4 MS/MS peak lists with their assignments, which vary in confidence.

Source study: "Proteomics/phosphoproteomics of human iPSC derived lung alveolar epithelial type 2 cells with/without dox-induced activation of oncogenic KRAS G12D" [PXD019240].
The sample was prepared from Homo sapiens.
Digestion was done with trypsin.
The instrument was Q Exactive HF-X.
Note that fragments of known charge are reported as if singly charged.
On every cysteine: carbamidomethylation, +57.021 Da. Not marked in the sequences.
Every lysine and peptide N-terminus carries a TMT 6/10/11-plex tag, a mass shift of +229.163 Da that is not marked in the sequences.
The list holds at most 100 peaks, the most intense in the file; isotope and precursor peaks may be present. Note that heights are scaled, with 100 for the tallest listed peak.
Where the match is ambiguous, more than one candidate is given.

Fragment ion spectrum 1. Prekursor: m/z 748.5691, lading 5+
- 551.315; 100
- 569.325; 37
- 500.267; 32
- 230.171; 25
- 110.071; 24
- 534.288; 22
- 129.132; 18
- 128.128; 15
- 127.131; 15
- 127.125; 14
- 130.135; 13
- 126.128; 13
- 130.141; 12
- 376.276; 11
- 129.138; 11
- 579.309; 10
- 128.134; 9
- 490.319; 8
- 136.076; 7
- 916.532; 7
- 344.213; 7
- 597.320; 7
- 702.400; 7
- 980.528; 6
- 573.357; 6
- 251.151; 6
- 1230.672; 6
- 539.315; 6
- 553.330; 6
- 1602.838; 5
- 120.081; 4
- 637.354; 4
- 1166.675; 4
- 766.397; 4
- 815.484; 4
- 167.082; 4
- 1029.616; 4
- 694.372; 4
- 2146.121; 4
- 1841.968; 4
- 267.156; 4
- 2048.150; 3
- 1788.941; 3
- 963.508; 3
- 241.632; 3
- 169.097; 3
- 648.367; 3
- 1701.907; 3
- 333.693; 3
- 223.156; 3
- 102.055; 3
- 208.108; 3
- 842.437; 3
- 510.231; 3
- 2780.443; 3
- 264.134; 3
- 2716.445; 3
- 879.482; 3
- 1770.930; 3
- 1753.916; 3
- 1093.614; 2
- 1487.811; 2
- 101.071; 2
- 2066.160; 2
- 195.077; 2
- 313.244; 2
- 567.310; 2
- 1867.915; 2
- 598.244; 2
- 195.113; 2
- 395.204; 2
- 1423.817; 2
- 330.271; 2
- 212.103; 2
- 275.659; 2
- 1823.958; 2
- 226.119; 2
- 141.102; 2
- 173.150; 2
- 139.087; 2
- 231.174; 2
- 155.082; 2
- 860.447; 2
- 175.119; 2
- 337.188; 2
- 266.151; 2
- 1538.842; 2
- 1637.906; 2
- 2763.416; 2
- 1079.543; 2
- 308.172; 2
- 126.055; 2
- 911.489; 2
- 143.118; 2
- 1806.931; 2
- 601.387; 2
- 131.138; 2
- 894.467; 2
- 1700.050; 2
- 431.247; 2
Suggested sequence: NSS[Phospho]PPPS[Phospho]PNKNNNAVDSGIHLTIEM[Oxidation]NK
Confidence: very strong, 98%
Chemical formula: C144[13C]12H257N40[15N]3O56P2S
Error: -0.1 ppm
Bonds covered: 14 of 26
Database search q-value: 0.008
Protein: Plasma membrane calcium-transporting ATPase 1 (ATP2B1, P20020)
Taxon: Homo sapiens
Order not shown by the fragments: P4-A14, S17-I19
Ion assignments: y_1 +K 376.276 | y_2 +N 490.319 | y_3 +M[Oxidation] 637.354 | y_4 +E 766.397 | y_5 +I 879.482 | y_6 +T 980.528 | y_7 +L 1093.614 | y_8 +H 1230.672 | y_11 +SGI 1487.811 | y_12 +D 1602.838 | y_13 +V 1701.907 | b_1 +N 344.213 | b_2 +S 431.247 | b_3 +S[Phospho] 598.244 | y_3-CH4SO 573.357 | y_4-CH4SO 702.400 | y_5-CH4SO 815.484 | y_6-CH4SO 916.532 | y_6-NH3 963.508 | y_7-CH4SO 1029.616 | y_8-CH4SO 1166.675 | y_11-CH4SO 1423.817 | y_12-CH4SO 1538.842 | y_13-CH4SO 1637.906 | b_3-H3PO4 500.267 | b_4-H3PO4 597.320 | b_5-H3PO4 694.372 | int. GIH 308.172 | int. SGIH 395.204 | int. PNKNNN 911.489 | immonium E 102.055 | immonium H 110.071 | whole tag 230.171 | reporter ion 126.128 | reporter ion 127.125 | reporter ion 127.131 | reporter ion 128.128 | reporter ion 128.134 | reporter ion 129.132 | reporter ion 129.138 | reporter ion 130.135 | reporter ion 130.141 | reporter ion 131.138 | whole tag isotope 231.174

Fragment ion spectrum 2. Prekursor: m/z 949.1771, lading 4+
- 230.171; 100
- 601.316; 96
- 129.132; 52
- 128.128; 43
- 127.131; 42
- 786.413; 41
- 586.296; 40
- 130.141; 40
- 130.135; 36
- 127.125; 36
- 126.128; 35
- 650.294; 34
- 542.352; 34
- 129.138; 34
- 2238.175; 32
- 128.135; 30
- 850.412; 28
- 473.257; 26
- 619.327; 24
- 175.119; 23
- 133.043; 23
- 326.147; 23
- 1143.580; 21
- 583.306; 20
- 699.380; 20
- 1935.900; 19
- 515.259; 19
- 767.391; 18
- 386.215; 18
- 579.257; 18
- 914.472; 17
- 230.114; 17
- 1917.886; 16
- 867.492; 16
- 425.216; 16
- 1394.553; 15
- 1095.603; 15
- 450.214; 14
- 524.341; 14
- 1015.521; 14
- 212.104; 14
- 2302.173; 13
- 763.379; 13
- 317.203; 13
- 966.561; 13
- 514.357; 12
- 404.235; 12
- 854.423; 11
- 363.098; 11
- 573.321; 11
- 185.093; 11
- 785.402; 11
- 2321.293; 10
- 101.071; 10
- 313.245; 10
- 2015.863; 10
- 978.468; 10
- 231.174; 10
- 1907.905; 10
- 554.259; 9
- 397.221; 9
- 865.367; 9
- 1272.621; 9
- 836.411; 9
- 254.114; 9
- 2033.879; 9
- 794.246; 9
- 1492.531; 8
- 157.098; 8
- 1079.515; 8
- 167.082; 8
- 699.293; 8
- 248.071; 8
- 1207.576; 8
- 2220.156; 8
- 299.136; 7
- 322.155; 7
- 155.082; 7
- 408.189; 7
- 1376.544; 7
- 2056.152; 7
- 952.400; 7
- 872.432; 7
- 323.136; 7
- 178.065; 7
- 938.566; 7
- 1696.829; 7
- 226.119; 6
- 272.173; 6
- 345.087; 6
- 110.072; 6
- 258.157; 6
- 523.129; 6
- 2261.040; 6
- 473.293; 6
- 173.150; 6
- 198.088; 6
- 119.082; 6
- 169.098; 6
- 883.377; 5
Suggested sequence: SSSQPS[Phospho]SCCSDPSKPGGNVEGATQSLAEQM[Oxidation]R
Confidence: weak, 55%
Also possible: SSS[Phospho]QPSSCCSDPSKPGGNVEGATQSLAEQM[Oxidation]R (weak, 40%)
The site of the modification is ambiguous.
Protein: Sequestosome-1 (SQSTM1, Q13501)
Taxon: Homo sapiens
Ion assignments, taking the likeliest candidate: y_1 +R 175.119 | y_2 +M[Oxidation] 322.155 | y_3 +Q 450.214 | y_4 +E 579.257 | y_5 +A 650.294 | y_6 +L 763.379 | y_7 +S 850.412 | y_8 +Q 978.468 | y_9 +T 1079.515 | y_11 +GA 1207.576 | y_20 2302.173 | b_1 +S 317.203 | b_2 +S 404.235 | b_4 +SQ 619.327 | b_6 +PS[Phospho] 883.377 | b_11 1492.531 | b_14 +PSK 2033.879 | y_2-CH4SO 258.157 | y_3-CH4SO 386.215 | y_4-CH4SO 515.259 | y_5-CH4SO 586.296 | y_6-CH4SO 699.380 | y_7-CH4SO 786.413 | y_8-CH4SO 914.472 | y_9-CH4SO 1015.521 | y_11-CH4SO 1143.580 | y_12-CH4SO 1272.621 | y_17-CH4SO 1696.829 | y_20-CH4SO 2238.175 | b_3-H2O 473.257 | b_4-H2O 601.316 | b_6-H3PO4 785.402 | b_6-H2O 865.367 | b_7-H3PO4 872.432 | b_7-H2O 952.400 | b_11-H3PO4 1394.553 | b_14-H3PO4 1935.900 | b_14-H2O 2015.863 | b_18-H3PO4 2261.040 | int. PGG 212.104 | int. GAT 230.114 | int. PGGN 326.147 | int. CSD-H2O 345.087 | int. CSD 363.098 | int. PGGNV 425.216 | int. CCSD 523.129 | int. PSK-H2O 524.341 | int. PSK 542.352 | int. PGGNVE 554.259 | immonium Q 101.071 | immonium C(cam) 133.043 | whole tag 230.171 | reporter ion 126.128 | reporter ion 127.125 | reporter ion 127.131 | reporter ion 128.128 | reporter ion 128.135 | reporter ion 129.132 | reporter ion 129.138 | reporter ion 130.135 | reporter ion 130.141 | whole tag isotope 231.174

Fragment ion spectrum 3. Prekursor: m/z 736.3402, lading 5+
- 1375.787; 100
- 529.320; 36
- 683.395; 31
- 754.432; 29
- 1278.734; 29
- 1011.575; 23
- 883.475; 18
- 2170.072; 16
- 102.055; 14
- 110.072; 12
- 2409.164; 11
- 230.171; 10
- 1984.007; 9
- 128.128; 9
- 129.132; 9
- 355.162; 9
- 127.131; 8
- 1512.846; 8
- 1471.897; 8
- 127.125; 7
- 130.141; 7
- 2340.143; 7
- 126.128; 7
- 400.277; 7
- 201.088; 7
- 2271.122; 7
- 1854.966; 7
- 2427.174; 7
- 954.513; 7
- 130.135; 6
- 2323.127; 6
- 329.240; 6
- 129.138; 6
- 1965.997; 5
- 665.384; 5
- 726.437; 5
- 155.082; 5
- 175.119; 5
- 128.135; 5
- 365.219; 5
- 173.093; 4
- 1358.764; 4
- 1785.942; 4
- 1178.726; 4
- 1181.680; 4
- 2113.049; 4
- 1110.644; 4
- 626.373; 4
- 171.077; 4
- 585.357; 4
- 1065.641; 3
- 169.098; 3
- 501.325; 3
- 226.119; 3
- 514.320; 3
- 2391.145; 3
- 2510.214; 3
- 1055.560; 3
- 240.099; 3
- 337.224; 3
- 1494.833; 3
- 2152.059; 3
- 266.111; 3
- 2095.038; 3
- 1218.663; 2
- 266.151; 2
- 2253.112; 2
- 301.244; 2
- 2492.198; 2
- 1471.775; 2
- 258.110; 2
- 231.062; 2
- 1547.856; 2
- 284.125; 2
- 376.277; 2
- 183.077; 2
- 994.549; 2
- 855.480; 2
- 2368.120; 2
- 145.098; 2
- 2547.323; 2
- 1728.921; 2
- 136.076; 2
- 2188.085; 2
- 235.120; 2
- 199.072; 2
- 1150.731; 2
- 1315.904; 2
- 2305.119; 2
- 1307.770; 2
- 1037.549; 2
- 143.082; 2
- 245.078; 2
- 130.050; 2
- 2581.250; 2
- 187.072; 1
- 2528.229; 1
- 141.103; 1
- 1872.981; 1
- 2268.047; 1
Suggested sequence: VAEPGAEATSS[Phospho]TGEES[Phospho]GSEHPPAVPMHNKR
Confidence: weak, 55%
Also possible: VAEPGAEATS[Phospho]STGEES[Phospho]GSEHPPAVPMHNKR (very weak, 25%); VAEPGAEATSS[Phospho]T[Phospho]GEESGSEHPPAVPMHNKR (very weak, 10%)
The site of the modification is ambiguous.
Protein: Ribosomal RNA processing protein 1 homolog B (RRP1B, Q14684)
Taxon: Homo sapiens
Ion assignments, taking the likeliest candidate: y_1 +R 175.119 | y_6 1011.575 | y_7 +V 1110.644 | y_8 +A 1181.680 | y_9 +P 1278.734 | y_10 +P 1375.787 | y_11 +H 1512.846 | y_13 +SE 1728.921 | y_14 +G 1785.942 | y_18 2268.047 | b_1 +V 329.240 | b_2 +A 400.277 | b_3 +E 529.320 | b_4 +P 626.373 | b_5 +G 683.395 | b_6 +A 754.432 | b_7 +E 883.475 | b_8 +A 954.513 | b_9 +T 1055.560 | y_6-NH3 994.549 | y_10-NH3 1358.764 | y_15-H3PO4 1854.966 | y_16-H3PO4 1984.007 | y_17-H3PO4 2113.049 | y_18-H3PO4 2170.072 | y_19-H3PO4 2271.122 | b_5-H2O 665.384 | b_9-H2O 1037.549 | a_1 301.244 | a_3 501.325 | a_6 726.437 | a_7 855.480 | int. PA-CO 141.103 | int. AT-CO 145.098 | int. PG 155.082 | int. PA 169.098 | int. AT 173.093 | int. AE-H2O 183.077 | int. GE 187.072 | int. AE 201.088 | int. PGA 226.119 | int. HP 235.120 | int. GAE-H2O 240.099 | int. GAE 258.110 | int. PPA 266.151 | int. EPG 284.125 | int. AEPG 355.162 | int. PPAV 365.219 | immonium E 102.055 | immonium H 110.072 | whole tag 230.171 | reporter ion 126.128 | reporter ion 127.125 | reporter ion 127.131 | reporter ion 128.128 | reporter ion 128.135 | reporter ion 129.132 | reporter ion 129.138 | reporter ion 130.135 | reporter ion 130.141

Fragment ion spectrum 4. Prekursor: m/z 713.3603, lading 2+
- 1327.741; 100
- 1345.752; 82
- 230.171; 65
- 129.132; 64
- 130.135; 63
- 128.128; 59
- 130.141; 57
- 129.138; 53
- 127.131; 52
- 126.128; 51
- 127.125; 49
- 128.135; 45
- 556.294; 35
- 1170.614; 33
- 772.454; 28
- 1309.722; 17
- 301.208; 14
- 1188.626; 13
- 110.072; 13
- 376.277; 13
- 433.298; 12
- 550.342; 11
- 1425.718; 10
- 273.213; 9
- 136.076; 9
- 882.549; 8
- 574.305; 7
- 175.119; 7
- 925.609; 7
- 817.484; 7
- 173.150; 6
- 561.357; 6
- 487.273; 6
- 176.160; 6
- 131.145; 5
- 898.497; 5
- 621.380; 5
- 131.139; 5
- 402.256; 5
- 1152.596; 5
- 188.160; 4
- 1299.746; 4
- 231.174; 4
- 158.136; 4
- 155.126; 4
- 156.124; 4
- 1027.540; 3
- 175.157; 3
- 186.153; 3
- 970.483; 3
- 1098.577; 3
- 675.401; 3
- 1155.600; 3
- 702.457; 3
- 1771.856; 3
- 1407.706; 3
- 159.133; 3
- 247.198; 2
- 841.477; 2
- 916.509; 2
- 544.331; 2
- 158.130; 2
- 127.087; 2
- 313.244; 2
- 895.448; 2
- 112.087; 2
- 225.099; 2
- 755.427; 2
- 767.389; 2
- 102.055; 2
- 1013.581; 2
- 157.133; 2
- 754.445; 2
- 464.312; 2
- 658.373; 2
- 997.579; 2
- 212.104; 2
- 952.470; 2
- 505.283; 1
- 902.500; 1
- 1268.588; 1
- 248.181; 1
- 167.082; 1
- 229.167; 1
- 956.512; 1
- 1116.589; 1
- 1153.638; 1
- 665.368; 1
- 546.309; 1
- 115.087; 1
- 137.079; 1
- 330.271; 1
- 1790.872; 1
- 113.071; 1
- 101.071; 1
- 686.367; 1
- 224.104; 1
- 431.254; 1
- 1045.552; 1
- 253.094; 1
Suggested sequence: AEGS[Phospho]PNQGK
Confidence: very strong, 99%
Chemical formula: C51[13C]8H99N14[15N]2O22P
Error: -0.4 ppm
Bonds covered: 7 of 8
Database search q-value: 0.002
Protein: Ribosome-binding protein 1 (RRBP1, Q9P2E9)
Taxon: Homo sapiens
Order not shown by the fragments: E2-G3
Ion assignments: y_1 +K 376.277 | y_2 +G 433.298 | y_3 +Q 561.357 | y_4 +N 675.401 | y_5 +P 772.454 | b_1 +A 301.208 | b_3 +EG 487.273 | y_3-NH3 544.331 | y_4-NH3 658.373 | y_5-NH3 755.427 | y_6-H3PO4 841.477 | y_7-H3PO4 898.497 | y_8-H3PO4 1027.540 | b_4-H3PO4 556.294 | b_6-H3PO4 767.389 | b_7-H3PO4 895.448 | b_8-H3PO4 952.470 | a_1 273.213 | a_2 402.256 | prec 1425.718 | immonium Q 101.071 | immonium E 102.055 | whole tag 230.171 | reporter ion 126.128 | reporter ion 127.125 | reporter ion 127.131 | reporter ion 128.128 | reporter ion 128.135 | reporter ion 129.132 | reporter ion 129.138 | reporter ion 130.135 | reporter ion 130.141 | reporter ion 131.139 | reporter ion 131.145 | whole tag isotope 231.174